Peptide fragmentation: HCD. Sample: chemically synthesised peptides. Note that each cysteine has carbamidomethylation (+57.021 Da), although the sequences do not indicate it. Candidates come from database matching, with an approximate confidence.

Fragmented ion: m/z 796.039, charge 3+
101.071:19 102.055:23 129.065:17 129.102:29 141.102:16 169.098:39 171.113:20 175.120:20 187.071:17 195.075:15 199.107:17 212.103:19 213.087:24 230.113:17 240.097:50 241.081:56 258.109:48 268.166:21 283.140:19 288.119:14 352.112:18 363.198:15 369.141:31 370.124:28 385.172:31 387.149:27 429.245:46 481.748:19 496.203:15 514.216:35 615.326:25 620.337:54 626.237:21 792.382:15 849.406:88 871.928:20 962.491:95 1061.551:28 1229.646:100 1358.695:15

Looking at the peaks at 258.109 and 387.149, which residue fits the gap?
They sit 129.040 apart, and that matches glutamate (E) (residue mass 129.043).

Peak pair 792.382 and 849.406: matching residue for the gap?
gap=57.024; residue=glycine (G); residue mass=57.021

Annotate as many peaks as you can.
1229.65 is y12, 962.49 is y9, 849.41 is y8, 241.08 is b2-NH3, 620.34 is y5, 240.10 is b2-H2O, 258.11 is b2, 169.10 is int PA, 514.22 is int PTGEE, 385.17 is int EPTG, 369.14 is b3-H2O, 1061.55 is y10, 370.12 is b3-NH3, 387.15 is b3, 615.33 is y12++, 102.06 is immonium E, 268.17 is int PAV, 626.24 is b5-H2O, 171.11 is int AV, 871.93 is y17++, 175.12 is y1, 101.07 is a1, 481.75 is y9++, 187.07 is int GE, 230.11 is a2, 199.11 is int PT, 141.10 is int PA-CO, 363.20 is y3, 792.38 is y7, 1358.70 is y13, 288.12 is int TGE

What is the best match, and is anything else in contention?
QEEQEPTGEEPAVLGGDKESTR
Posterior probability: 0.99
Competing matches: -

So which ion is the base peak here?
m/z 1229.646 corresponds to y12, i.e. the last 12 residues (PAVLGGDKESTR), charge 1+.

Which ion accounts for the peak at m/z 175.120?
Peak at m/z 175.120, assigned y1: the last residue (R), charge 1+.